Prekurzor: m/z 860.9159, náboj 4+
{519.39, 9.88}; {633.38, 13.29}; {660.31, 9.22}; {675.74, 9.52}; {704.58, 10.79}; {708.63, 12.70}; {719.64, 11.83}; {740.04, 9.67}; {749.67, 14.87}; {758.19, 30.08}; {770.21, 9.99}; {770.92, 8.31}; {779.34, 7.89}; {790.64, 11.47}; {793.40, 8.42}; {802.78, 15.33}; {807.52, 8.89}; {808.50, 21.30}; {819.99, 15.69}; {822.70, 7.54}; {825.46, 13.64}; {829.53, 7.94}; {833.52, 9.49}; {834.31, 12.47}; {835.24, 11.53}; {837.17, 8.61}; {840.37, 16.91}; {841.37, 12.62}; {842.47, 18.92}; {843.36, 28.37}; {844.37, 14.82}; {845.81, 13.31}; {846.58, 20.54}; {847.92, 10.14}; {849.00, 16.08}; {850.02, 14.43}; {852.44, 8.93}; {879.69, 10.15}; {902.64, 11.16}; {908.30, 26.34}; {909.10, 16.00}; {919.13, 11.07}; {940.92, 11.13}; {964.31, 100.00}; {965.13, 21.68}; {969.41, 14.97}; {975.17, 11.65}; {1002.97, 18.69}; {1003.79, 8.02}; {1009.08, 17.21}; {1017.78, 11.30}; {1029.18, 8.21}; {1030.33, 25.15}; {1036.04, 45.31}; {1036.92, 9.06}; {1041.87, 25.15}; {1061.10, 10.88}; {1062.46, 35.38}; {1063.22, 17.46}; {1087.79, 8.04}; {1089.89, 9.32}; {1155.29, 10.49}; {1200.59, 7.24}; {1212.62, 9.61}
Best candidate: YRPSSAYNSAHFTTNTGAPVWNNNASLTVGSR 99%
Mods: none
Intensity explained: 20%
Bond coverage: 5 of 31
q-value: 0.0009
Assigned peaks: y5 519.39, y14²⁺ 758.19, b7 825.46, b18²⁺ 964.31, b20²⁺ 1062.46, b21²⁺ 1155.29

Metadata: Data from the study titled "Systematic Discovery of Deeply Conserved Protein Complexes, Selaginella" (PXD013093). The sample originates from Selaginella moellendorffii. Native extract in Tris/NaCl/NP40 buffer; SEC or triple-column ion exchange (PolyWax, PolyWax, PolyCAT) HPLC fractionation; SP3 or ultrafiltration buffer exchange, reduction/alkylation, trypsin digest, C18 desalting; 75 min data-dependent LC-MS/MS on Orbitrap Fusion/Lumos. Recorded for this sample: run type: fraction series; material: green tissue; extract: native protein extract, size exclusion chromatography; fraction: SEC fraction 05. The protease here was trypsin. The mass spectrometer was Orbitrap Fusion Lumos. The fragment scans are low resolution (about ±0.5 m/z).